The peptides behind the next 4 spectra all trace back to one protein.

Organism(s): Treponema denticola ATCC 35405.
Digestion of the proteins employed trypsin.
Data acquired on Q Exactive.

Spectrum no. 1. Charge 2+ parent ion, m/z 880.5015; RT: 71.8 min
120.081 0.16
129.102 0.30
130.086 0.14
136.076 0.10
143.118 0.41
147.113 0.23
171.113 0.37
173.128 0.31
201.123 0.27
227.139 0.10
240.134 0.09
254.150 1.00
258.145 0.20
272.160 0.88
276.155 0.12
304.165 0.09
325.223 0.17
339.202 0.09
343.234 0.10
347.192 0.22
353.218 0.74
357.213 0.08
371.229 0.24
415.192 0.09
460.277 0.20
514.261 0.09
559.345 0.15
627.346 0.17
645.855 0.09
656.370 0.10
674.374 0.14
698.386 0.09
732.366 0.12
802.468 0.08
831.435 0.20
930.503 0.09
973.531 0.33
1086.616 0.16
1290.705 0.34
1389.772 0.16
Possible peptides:
1) GITVVGFIGNKDVLAEK (very strong, 99%)
Interpreted peaks: 254.150 b3-H2O, 272.160 b3, 353.218 b4-H2O, 143.118 a2, 171.113 b2, 1290.705 y12, 973.531 y9, 173.128 int. TV-CO, 129.102 y1-H2O, 201.123 int. TV, 371.229 b4, 147.113 y1, 347.192 y3, 258.145 y2-H2O, 460.277 y4, 120.081 imm(F), 1389.772 y13, 559.345 y5, 130.086 y1-NH3, 276.155 y2, 343.234 a4, 656.370 b7-H2O, 415.192 int. GNKD, 645.855 y12++, 304.165 int. VGF, 802.468 y7, 357.213 int. TVVG

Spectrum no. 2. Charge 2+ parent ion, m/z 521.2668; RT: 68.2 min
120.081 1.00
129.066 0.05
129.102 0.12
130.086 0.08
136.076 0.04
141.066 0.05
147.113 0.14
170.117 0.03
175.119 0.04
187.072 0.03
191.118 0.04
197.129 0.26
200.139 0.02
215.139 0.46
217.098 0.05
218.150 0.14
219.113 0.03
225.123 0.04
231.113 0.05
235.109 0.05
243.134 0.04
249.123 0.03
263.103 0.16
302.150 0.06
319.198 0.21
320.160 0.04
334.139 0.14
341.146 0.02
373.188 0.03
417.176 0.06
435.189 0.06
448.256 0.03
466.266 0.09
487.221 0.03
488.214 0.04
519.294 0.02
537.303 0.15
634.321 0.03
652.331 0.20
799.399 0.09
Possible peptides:
1) ELFDAFTAK (very strong, 99%)
Interpreted peaks: 120.081 imm(F), 215.139 a2, 319.198 y3, 652.331 y6, 263.103 int. FD, 537.303 y5, 147.113 y1, 334.139 int. FDA, 218.150 y2, 129.102 y1-H2O, 466.266 y4, 799.399 y7, 130.086 y1-NH3, 302.150 int. AFT-H2O, 435.189 int. DAFT, 235.109 int. FD-CO, 231.113 int. FT-H2O, 225.123 b2-H2O, 320.160 int. AFT, 191.118 int. AF-CO, 243.134 b2, 219.113 int. AF, 249.123 int. FT, 448.256 y4-H2O, 487.221 b4-H2O, 634.321 y6-H2O, 187.072 int. DA, 200.139 y2-H2O, 519.294 y5-H2O

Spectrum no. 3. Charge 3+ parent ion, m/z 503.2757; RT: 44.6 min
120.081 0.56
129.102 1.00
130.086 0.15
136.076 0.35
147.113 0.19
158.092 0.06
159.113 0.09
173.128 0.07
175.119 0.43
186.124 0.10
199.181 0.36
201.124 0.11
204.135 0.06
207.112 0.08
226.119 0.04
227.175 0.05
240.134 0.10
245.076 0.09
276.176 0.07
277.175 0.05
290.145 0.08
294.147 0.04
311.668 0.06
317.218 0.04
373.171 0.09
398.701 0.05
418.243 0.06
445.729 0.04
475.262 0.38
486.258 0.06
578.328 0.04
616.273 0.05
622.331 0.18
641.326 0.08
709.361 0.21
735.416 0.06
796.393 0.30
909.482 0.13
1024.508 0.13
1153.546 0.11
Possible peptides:
1) LIKEDLSSFGKDR (very strong, 99%)
Interpreted peaks: 120.081 imm(F), 175.119 y1, 475.262 y4, 199.181 a2, 796.393 y7, 709.361 y6, 622.331 y5, 1024.508 y9, 909.482 y8, 201.124 int. LS, 1153.546 y10, 186.124 int. GK, 373.171 int. KED, 245.076 int. ED, 290.145 y2, 641.326 y11++, 173.128 int. LS-CO, 418.243 y3, 311.668 y5++, 486.258 int. IKED, 158.092 y1-NH3, 398.701 y7++, 227.175 b2

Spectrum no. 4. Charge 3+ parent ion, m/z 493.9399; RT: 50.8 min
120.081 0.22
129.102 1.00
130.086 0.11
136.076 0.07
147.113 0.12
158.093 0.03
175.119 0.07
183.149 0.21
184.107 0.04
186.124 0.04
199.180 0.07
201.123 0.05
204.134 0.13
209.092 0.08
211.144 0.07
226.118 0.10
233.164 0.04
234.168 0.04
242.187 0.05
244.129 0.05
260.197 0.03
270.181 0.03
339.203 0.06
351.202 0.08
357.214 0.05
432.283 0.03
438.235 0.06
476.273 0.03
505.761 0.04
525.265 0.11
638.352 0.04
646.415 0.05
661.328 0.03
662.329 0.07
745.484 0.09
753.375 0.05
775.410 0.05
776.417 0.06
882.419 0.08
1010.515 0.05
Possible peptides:
1) DKLIKEDLSSFGK (very strong, 99%)
Interpreted peaks: 129.102 y1-H2O, 120.081 imm(F), 204.134 y2, 147.113 y1, 525.265 y5, 130.086 y1-NH3, 226.118 b2-H2O, 882.419 y8, 351.202 y3, 438.235 y4, 339.203 b3-H2O, 357.214 b3, 753.375 y7, 244.129 b2, 1010.515 y9, 505.761 y9++, 186.124 y2-H2O, 638.352 y6

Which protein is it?
ABC transporter, periplasmic substrate-binding protein (TDE_0386, Q73QQ7).

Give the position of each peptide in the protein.
ELFDAFTAK (46-54), GITVVGFIGNKDVLAEK (127-143), DKLIKEDLSSFGK (310-322), LIKEDLSSFGKDR (312-324).

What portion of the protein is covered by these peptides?
Residues covered: 41; residues in the protein: 338; coverage: 12%.